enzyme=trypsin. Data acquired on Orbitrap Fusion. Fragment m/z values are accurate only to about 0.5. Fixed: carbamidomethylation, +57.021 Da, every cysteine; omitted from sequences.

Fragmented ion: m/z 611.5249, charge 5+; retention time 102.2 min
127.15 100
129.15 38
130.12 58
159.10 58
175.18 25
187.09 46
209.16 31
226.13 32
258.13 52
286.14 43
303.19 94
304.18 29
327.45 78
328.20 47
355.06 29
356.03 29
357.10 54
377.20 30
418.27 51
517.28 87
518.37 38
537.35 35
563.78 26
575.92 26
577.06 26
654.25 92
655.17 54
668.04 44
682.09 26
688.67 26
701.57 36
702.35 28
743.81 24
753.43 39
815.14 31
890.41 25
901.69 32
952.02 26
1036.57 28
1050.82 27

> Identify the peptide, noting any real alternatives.
VWTPQTIKDFIDHAHDLGLLVHVDGAR [almost certain, 99%]

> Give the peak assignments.
159.10 [imm(W)], 175.18 [y1], 258.13 [a2], 286.14 [b2], 303.19 [y3], 377.20 [y7^2+], 418.27 [y4], 517.28 [y5], 518.37 [y5 13C], 537.35 [y15^3+], 654.25 [y6], 701.57 [y13^2+], 743.81 [y20^3+], 753.43 [y7], 815.14 [y22^3+], 1036.57 [y10], 1050.82 [y19^2+]

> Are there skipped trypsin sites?
1 in total, after K8.